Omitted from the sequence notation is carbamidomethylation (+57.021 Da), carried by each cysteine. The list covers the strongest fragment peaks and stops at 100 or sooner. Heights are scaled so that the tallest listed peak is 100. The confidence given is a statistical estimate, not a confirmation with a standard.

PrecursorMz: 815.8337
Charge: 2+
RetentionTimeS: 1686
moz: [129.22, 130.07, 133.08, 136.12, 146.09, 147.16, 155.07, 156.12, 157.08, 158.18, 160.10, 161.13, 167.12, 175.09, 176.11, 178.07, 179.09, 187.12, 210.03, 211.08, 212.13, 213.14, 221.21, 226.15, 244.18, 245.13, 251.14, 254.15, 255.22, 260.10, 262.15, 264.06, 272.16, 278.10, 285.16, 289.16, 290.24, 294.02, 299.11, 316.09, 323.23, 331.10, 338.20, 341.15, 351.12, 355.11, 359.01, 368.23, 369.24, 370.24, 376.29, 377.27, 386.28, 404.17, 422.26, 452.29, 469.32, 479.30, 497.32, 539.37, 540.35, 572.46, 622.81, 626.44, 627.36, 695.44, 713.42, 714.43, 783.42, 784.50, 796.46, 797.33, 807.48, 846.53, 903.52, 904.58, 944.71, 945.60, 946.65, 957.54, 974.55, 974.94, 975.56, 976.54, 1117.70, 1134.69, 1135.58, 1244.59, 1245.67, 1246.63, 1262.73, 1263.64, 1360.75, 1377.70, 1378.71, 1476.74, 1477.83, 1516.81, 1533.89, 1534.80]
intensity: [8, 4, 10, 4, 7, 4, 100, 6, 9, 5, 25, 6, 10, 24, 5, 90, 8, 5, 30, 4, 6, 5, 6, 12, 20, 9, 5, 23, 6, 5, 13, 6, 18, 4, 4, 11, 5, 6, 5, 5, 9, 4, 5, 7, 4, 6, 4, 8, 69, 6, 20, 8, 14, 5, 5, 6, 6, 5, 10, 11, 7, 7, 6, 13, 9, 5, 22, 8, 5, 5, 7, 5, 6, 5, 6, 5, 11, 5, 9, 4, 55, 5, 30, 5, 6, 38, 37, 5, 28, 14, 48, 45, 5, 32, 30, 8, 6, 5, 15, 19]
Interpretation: PGVDQCCTSSYSNR
Confidence in the match: firm, 99%
Competing matches: none in contention
Mods: only the fixed ones | Elemental formula: C63H99N21O26S2 | Calculated mass: 1629.6512 Da | Precursor mass error: +1.0 ppm | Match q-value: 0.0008 | Specificity: one end was not made by the enzyme | Residues whose order the peaks leave open: C7-T8
What each peak is: 175.09 y1, 289.16 y2, 376.29 y3, 539.37 y4, 626.44 y5, 713.42 y6, 974.55 y8, 1134.69 y9, 1262.73 y10, 1377.70 y11, 1476.74 y12, 1533.89 y13, 155.07 b2, 254.15 b3, 369.24 b4, 497.32 b5, 157.08 y1-18, 272.16 y2-17, 695.44 y6-18, 796.46 y7-18, 957.54 y8-17, 1244.59 y10-18, 1245.67 y10-17, 1360.75 y11-17, 1516.81 y13-17, 479.30 b5-18, 226.15 a3, 341.15 a4, 469.32 a5, 136.12 Y immonium, 370.24 b4 M+1, 714.43 y6 M+1, 1246.63 y10-17 M+1, 1263.64 y10 M+1, 1378.71 y11 M+1, 1477.83 y12 M+1

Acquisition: The digest was prepared with trypsin. The peptide ions were fragmented by HCD. Low-resolution MS/MS; allow 0.5 m/z on fragment masses.